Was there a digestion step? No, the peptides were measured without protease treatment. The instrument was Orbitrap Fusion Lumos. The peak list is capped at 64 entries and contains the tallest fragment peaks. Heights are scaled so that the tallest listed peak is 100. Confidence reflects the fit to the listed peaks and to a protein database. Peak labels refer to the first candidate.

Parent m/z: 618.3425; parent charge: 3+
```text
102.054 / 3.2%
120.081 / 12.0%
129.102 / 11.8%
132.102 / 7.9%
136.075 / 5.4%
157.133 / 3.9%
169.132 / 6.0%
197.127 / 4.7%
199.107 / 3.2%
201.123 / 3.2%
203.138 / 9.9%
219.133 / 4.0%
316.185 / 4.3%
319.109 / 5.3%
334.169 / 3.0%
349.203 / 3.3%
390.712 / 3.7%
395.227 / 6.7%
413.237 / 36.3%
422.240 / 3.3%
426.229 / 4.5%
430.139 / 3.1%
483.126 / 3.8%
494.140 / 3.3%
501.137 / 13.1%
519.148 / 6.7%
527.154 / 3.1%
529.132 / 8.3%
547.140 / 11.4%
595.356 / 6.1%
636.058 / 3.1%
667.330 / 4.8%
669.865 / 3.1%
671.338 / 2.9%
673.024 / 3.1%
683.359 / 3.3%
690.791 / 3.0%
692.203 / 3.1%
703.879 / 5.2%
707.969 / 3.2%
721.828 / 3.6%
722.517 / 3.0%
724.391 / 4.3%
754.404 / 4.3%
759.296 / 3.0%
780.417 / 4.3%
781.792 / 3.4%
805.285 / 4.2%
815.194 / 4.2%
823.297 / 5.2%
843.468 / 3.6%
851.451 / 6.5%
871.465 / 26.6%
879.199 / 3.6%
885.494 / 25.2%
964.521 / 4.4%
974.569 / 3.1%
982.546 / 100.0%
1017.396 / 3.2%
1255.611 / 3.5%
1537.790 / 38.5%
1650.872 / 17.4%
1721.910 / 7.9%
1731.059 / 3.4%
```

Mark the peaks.
132.102  y1 +I
203.138  y2 +A
885.494  y8
982.546  y9 +P
197.127  b2 +PV
595.356  b6
871.465  b8 +FE
703.879  b13 2+
1537.790  b14 +M
1650.872  b15 +I
1721.910  b16 +A
169.132  a2
843.468  a8
667.330  internal PPGRQM
683.359  internal PGRQMI
102.054  immonium E
120.081  immonium F

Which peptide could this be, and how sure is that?
1) PVKAAQFEPPGRQMIAI, secure

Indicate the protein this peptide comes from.
Low affinity immunoglobulin gamma Fc region receptor II-a (FCGR2A, P12318, Homo sapiens), residues 253 to 269 (not unique: other genes encoding it, 1).

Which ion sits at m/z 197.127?
The identity of the m/z 197.127 peak is b2: the first 2 residues (PV), charge 1+.

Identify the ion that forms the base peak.
Assignment for m/z 982.546: y9, i.e. the last 9 residues (PPGRQMIAI), charge 1+.